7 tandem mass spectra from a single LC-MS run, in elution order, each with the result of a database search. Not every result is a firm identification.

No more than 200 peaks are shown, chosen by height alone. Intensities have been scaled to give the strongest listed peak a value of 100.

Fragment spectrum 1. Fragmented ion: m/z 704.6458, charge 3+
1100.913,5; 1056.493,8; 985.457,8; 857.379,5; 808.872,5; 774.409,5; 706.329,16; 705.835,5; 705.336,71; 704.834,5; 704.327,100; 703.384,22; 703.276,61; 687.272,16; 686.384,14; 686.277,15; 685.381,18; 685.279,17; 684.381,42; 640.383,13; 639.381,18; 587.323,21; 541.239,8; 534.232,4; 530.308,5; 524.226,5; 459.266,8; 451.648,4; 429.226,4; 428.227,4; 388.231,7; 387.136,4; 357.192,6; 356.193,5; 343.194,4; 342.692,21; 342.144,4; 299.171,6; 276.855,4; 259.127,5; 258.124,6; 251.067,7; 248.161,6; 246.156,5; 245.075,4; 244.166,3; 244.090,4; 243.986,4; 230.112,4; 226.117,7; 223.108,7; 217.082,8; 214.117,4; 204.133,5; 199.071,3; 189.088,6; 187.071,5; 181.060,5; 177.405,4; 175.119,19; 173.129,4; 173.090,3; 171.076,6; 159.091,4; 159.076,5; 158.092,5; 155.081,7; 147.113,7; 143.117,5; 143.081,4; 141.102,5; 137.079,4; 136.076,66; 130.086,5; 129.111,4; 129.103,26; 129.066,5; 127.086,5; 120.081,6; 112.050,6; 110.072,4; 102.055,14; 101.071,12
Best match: ESYDTSEDKAGDEPGAAAAAR isolated at M+1
ID confidence: very strong, 99%
Other contenders: none
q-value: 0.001
Annotation: imm Y 136.076 | y_8 684.381 | y_7 587.323 | y_8²⁺ 342.692 | y_1 175.119 | y_8 13C 685.381 | y_15-NH3²⁺ 706.329 | a_1 102.055 | y_8 13C2 686.384 | internal AG-CO 101.071 | y_12 1056.493 | y_11 985.457 | y_5 459.266 | b_2 217.082 | y_4 388.231 | internal PGA 226.117 | internal PG 155.081 | a_2 189.088 | internal AG 129.066 | y_6 530.308 | y_17²⁺ 808.872 | y_18-H2O²⁺ 857.379 | y_2 246.156 | internal PG-CO 127.086 | y_1-NH3 158.092 | internal AA 143.081 | internal ED 245.075 | internal AGD 244.090 | internal AAA 214.117 | y_8²⁺ 13C 343.194 | imm Y 13C 137.079 | b_2-H2O 199.071

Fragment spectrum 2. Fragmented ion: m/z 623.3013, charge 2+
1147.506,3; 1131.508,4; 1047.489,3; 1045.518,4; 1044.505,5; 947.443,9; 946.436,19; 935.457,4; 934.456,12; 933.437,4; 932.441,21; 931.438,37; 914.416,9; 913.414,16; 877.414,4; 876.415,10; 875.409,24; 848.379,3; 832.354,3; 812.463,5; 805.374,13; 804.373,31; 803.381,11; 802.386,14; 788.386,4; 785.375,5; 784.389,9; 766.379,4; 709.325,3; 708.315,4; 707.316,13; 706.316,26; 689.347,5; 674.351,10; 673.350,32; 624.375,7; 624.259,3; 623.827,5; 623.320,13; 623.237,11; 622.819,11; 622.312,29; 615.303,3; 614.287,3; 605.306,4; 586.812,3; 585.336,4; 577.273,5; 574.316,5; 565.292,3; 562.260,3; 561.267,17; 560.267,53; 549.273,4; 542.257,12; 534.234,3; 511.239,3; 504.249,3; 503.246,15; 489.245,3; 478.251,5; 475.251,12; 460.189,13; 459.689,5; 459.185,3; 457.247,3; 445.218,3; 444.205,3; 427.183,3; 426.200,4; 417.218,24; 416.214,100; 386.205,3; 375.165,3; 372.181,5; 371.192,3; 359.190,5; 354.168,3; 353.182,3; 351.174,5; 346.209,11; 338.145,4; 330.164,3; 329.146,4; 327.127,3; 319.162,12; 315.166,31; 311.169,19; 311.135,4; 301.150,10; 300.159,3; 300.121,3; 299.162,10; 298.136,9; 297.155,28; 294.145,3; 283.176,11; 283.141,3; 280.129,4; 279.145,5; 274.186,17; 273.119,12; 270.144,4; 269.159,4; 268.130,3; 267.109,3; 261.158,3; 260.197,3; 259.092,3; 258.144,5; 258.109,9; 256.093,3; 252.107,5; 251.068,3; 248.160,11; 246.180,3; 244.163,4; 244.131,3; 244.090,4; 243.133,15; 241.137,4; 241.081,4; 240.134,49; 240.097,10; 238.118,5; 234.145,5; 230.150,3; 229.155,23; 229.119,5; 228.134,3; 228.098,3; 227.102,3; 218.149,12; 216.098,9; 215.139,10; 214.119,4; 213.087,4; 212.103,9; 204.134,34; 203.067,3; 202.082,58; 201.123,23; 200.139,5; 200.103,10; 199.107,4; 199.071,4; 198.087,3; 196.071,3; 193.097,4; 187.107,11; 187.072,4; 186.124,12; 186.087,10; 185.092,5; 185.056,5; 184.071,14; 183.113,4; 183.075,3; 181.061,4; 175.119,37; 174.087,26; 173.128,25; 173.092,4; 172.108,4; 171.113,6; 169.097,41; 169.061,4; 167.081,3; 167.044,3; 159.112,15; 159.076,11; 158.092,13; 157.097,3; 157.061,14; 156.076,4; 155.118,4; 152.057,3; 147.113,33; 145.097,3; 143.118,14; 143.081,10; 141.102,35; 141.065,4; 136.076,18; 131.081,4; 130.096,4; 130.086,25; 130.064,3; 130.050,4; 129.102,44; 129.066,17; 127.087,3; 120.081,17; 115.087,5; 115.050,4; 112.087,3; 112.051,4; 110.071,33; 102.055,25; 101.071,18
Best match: NSIEELGSPD(cam)K
ID confidence: moderate, 70%
Other contenders: none
Annotation: y_3 416.214 | b_2 202.082 | y_5 560.267 | internal LGS-H2O 240.134 | y_1-H2O 129.102 | y_8 931.438 | y_1 147.113 | y_6 673.350 | b_3 315.166 | b_3-H2O 297.155 | a_2 174.087 | imm E 102.055 | y_1-NH3 130.086 | y_3 13C 417.218 | y_8 13C 932.441 | y_5 13C 561.267 | y_4 503.246 | y_7 802.386 | b_2-H2O 184.071 | y_2 319.162 | y_5-H2O 542.257 | y_6 13C 674.351 | y_2-H2O 301.150 | y_7-H2O 784.389 | b_3-NH3 298.136 | b_2-NH3 185.056 | internal LGS 258.144 | y_8 13C2 933.437 | internal LGS-H2O 13C 241.137 | b_4-H2O 426.200 | y_4 13C 504.249 | b_4 444.205 | internal SIE 330.164 | b_4-NH3 427.183

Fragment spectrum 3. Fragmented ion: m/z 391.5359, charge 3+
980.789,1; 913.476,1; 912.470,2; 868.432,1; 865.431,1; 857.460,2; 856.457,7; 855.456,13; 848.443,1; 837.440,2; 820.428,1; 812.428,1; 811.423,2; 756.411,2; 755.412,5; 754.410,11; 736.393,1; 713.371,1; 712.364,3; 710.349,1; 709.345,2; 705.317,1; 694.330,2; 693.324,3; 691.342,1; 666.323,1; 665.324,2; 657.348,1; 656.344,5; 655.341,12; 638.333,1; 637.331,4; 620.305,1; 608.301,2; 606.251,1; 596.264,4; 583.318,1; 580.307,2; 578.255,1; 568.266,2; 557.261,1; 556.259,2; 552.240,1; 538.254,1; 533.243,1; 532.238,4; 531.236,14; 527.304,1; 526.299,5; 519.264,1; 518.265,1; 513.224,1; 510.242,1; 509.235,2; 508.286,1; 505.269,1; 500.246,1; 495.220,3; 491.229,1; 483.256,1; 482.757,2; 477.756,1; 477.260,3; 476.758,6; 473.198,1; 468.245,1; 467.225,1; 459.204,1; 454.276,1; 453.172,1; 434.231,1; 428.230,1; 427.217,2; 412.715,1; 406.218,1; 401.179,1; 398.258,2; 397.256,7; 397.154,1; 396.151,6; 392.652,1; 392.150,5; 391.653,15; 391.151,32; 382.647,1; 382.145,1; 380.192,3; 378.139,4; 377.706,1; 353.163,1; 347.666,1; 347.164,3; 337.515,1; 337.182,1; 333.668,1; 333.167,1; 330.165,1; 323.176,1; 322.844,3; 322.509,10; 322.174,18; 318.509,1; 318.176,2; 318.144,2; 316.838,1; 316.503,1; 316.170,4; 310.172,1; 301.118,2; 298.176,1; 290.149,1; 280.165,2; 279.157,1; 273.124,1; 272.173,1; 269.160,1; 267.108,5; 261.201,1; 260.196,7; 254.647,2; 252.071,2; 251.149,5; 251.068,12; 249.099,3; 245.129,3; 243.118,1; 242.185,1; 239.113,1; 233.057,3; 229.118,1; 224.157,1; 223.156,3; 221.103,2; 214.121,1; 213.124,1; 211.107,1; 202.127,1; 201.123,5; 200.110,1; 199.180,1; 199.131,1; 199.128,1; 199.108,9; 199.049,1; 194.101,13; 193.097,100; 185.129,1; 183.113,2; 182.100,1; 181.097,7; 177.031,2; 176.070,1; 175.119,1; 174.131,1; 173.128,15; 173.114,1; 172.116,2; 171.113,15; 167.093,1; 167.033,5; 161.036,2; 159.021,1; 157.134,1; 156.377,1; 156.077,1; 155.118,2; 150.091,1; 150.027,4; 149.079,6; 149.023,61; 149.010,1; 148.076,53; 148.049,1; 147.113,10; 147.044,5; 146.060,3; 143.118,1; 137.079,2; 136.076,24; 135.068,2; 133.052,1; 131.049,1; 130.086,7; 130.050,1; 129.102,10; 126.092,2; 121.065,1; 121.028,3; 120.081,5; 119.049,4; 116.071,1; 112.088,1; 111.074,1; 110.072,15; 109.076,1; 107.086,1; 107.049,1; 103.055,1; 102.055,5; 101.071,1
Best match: no peptide assigned

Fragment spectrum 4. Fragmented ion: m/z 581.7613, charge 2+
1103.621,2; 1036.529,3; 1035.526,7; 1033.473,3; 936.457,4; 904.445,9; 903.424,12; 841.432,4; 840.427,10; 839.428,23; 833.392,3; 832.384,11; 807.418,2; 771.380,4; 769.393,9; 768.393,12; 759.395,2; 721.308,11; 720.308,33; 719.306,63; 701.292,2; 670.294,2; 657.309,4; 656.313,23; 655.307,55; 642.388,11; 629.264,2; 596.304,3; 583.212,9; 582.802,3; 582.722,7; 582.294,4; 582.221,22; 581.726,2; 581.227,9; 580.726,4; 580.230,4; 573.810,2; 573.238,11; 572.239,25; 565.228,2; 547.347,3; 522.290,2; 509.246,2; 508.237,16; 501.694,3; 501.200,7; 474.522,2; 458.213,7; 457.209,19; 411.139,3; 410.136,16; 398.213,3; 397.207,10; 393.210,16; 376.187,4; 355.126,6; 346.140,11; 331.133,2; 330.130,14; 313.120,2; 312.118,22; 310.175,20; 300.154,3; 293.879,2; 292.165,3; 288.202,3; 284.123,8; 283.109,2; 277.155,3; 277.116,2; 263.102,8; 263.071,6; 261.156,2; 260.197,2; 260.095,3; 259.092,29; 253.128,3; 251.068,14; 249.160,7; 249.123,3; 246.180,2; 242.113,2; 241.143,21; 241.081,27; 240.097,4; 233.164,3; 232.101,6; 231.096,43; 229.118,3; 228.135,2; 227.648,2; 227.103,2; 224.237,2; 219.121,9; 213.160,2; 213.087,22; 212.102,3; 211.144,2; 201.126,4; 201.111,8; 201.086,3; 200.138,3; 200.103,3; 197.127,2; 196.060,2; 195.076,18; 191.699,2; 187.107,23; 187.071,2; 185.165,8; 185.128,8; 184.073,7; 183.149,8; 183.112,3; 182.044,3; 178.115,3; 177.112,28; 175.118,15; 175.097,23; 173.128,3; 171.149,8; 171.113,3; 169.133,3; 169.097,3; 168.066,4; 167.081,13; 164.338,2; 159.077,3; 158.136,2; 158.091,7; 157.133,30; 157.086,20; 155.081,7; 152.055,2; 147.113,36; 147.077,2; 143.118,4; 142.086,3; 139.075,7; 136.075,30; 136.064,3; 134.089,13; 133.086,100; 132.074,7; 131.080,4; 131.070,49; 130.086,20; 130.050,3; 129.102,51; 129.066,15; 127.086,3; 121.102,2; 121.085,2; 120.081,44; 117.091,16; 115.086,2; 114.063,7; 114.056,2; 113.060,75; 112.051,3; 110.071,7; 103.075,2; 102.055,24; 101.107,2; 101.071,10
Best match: EEAIFDM(ox)YK isolated at M+1
ID confidence: very strong, 99%
Other contenders: none
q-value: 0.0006
Annotation: y_5 719.306 | y_5-CH4SO 655.307 | y_1-H2O 129.102 | imm F 120.081 | a_2 231.096 | y_1 147.113 | y_5 13C 720.308 | imm Y 136.075 | b_2 259.092 | b_2-H2O 241.081 | y_4 572.239 | a_1 102.055 | y_5-CH4SO 13C 656.313 | y_7-CH4SO 839.428 | b_3-H2O 312.118 | y_1-NH3 130.086 | y_2 310.175 | y_3 457.209 | y_3-CH4SO 393.210 | y_4-CH4SO 508.237 | internal FDM(ox) 410.136 | b_3 330.130 | y_6-CH4SO 768.393 | y_7 903.424 | y_5 13C2 721.308 | y_6 832.384 | y_4 13C 573.238 | y_7-CH4SO 13C 840.427 | y_6-CH4SO 13C 769.393 | y_3 13C 458.213 | a_2 13C 232.101 | y_7-CH4SO 13C2 841.432 | internal IFD 376.187 | internal FDM(ox) 13C 411.139 | y_6 13C 833.392 | b_2 13C 260.095 | y_2-H2O 292.165 | b_3 13C 331.133 | y_5-H2O 701.292 | imm K 101.107 | b_3-H2O 13C 313.120 | imm F 13C 121.085

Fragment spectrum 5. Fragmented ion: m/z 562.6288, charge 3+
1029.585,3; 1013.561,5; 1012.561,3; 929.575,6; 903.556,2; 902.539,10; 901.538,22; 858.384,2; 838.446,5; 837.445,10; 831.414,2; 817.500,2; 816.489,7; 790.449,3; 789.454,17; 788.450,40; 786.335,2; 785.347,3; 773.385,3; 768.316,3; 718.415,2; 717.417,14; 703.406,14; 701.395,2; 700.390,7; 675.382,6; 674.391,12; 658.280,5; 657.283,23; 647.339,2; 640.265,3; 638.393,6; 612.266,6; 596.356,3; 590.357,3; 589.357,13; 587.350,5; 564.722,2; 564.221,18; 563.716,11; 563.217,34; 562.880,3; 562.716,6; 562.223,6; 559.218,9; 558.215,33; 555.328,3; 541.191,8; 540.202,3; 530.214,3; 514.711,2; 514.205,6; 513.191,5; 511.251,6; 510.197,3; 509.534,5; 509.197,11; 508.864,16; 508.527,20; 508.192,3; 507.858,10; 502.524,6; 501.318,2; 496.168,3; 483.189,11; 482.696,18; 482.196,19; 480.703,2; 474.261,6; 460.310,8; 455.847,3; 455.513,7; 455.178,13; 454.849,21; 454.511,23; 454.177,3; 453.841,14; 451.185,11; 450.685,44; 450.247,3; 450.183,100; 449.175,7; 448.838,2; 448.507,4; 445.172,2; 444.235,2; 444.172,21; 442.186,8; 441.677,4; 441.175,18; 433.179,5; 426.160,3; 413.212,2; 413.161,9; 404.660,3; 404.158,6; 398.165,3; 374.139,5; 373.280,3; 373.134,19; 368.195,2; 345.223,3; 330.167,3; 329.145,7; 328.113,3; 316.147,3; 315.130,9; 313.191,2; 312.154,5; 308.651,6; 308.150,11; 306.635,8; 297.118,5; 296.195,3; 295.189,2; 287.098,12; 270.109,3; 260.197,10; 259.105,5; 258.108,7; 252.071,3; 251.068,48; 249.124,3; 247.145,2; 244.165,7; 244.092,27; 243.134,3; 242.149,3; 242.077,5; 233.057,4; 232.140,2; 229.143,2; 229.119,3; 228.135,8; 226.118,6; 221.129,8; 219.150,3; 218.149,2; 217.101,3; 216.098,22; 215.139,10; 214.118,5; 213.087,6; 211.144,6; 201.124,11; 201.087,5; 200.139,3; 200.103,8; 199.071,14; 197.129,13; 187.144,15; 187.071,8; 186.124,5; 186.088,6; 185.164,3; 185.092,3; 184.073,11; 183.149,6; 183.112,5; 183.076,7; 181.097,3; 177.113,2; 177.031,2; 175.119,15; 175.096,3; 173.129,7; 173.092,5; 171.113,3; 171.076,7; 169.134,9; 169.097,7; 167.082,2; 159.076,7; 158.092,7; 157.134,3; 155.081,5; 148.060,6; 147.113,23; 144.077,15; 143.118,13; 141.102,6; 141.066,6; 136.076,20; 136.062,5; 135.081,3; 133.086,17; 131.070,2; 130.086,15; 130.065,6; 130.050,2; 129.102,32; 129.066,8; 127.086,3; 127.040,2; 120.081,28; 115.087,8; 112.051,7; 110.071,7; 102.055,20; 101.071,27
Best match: (cam)-GEEANVQIAQESLLK
ID confidence: moderate, 70%
Other contenders: none
Annotation: y_7 788.450 | b_5 558.215 | y_1-H2O 129.102 | b_2 244.092 | imm Q 101.071 | b_6 657.283 | y_1 147.113 | y_8 901.538 | a_2 216.098 | b_4 444.172 | imm E 102.055 | b_3 373.134 | y_7 13C 789.454 | y_1-NH3 130.086 | y_3²⁺ 187.144 | y_6 717.417 | y_5 589.357 | y_8 13C 902.539 | y_2 260.197 | internal EAN 315.130 | b_5 13C 559.218 | y_4 460.310 | b_5-NH3 541.191 | internal AQE 329.145 | y_6-NH3 700.390 | internal EAN-H2O 297.118 | b_3 13C 374.139 | internal ESL-H2O 312.154 | b_5-H2O 540.202 | b_4-H2O 426.160 | internal ESL 330.167 | y_3 373.280 | b_7-NH3 768.316 | a_2 13C 217.101 | y_9-NH3 1012.561 | b_7 785.347 | y_9 1029.585 | y_5 13C 590.357 | y_6-NH3 13C 701.395 | b_4 13C 445.172 | internal ANVQ 413.212 | y_6 13C 718.415

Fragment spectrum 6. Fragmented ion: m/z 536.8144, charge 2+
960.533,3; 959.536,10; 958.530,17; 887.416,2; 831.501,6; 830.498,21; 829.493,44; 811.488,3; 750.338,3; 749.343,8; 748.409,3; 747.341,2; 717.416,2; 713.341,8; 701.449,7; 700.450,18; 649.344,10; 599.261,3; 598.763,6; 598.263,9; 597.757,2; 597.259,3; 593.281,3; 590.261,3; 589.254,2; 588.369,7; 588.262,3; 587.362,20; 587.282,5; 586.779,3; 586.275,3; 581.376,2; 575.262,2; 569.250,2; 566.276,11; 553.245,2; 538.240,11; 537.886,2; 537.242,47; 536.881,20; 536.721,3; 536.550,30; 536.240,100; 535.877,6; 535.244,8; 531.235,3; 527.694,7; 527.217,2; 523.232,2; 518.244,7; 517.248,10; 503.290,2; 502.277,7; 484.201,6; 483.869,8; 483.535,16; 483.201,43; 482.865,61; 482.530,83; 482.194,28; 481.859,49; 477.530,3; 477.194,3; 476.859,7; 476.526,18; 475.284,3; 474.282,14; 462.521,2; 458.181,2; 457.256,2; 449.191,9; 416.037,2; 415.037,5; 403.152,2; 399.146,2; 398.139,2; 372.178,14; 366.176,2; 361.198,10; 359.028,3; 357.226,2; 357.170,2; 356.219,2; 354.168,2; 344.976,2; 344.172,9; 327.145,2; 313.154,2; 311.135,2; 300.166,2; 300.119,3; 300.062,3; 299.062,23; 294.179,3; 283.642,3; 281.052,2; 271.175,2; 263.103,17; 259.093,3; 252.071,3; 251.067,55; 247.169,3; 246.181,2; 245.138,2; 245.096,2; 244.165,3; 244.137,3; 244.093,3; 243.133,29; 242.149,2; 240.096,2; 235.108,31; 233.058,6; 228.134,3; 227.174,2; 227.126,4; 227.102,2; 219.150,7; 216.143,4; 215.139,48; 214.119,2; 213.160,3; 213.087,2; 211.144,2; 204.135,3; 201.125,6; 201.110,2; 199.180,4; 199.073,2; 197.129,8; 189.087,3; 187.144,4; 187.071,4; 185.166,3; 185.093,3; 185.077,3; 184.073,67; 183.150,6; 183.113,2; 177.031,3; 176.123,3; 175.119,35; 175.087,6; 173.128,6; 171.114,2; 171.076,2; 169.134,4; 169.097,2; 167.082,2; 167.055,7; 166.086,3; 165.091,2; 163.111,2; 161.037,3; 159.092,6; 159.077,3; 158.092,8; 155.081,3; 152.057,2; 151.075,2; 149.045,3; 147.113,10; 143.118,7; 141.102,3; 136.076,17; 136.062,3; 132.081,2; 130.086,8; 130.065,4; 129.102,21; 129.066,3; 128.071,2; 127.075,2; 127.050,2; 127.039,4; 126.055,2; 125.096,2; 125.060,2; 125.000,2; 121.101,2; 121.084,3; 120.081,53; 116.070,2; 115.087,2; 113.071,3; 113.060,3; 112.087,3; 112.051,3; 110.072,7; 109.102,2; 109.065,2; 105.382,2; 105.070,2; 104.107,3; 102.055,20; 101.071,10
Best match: LEELLLWR isolated at M+1
ID confidence: very strong, 99%
Other contenders: none
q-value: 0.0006
Annotation: a_2 215.139 | y_6 829.493 | y_1 175.119 | b_2 243.133 | y_6 13C 830.498 | imm E 102.055 | y_4 587.362 | y_5 700.450 | y_7 958.530 | y_3 474.282 | b_3 372.178 | y_2 361.198 | y_7 13C 959.536 | y_2-NH3 344.172 | y_1-NH3 158.092 | y_4 13C 588.369 | y_5 13C 701.449 | y_6 13C2 831.501 | imm W 159.092 | a_2 13C 216.143 | y_3 13C 475.284 | b_2 13C 244.137 | y_6-H2O 811.488 | y_1 13C 176.123 | imm R-NH3 112.087 | y_7 13C2 960.533 | b_3-H2O 354.168 | internal ELL 356.219 | y_3-NH3 457.256

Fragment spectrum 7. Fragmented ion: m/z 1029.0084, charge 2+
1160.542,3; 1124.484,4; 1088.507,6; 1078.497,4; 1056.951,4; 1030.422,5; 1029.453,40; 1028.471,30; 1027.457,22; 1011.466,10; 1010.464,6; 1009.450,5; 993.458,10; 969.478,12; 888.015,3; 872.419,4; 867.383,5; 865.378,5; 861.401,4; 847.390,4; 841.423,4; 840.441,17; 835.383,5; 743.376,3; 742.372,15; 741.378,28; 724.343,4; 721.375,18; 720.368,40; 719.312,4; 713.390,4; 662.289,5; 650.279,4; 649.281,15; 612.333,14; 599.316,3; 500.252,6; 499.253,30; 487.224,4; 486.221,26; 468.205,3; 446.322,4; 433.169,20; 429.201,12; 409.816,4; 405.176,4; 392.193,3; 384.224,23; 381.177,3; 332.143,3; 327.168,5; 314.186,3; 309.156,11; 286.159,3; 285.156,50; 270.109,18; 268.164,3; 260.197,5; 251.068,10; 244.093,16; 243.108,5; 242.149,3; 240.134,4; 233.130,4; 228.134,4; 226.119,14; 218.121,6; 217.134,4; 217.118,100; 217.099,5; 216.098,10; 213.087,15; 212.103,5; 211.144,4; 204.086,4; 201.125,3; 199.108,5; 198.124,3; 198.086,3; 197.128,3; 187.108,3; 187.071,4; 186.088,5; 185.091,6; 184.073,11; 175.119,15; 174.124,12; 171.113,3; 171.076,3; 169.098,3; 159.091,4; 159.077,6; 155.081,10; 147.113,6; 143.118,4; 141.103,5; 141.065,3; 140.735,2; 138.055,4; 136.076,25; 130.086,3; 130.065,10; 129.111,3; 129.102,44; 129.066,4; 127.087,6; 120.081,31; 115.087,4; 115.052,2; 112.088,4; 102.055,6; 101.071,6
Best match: (cam)-VQVDLEVEPQTLYGPDPT
ID confidence: moderate, 75%
Other contenders: none
Annotation: y_2 217.118 | b_2 285.156 | a_1 129.102 | b_4 499.253 | b_6 741.378 | y_5 486.221 | imm Y 136.076 | b_3 384.224 | internal YGPD 433.169 | internal GPD 270.109 | b_7 840.441 | internal PD 213.087 | y_6 649.281 | internal PQ 226.119 | b_5 612.333 | y_4 429.201 | b_8 969.478 | internal PQT-H2O 309.156 | internal GP 155.081 | y_2 13C 218.121 | internal PD-CO 185.091 | y_10 1088.507 | b_4 13C 500.252 | internal GP-CO 127.087 | imm Q 101.071 | y_1-H2O 102.055 | y_2-H2O 199.108 | internal PQT 327.168 | internal QV 228.134 | y_6 13C 650.279 | y_5 13C 487.224 | b_6-NH3 724.343 | y_3 332.143 | y_5-H2O 468.205 | b_2 13C 286.159 | internal PQ-CO 198.124

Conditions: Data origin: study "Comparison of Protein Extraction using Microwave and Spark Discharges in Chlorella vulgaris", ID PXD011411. Biological source: Chlorella vulgaris. Recorded for this sample: material: whole cells; treatment: spark discharge; extract: pellet; time: directly processed. Protease used: trypsin. Fragment spectra were generated by HCD and measured on Q Exactive.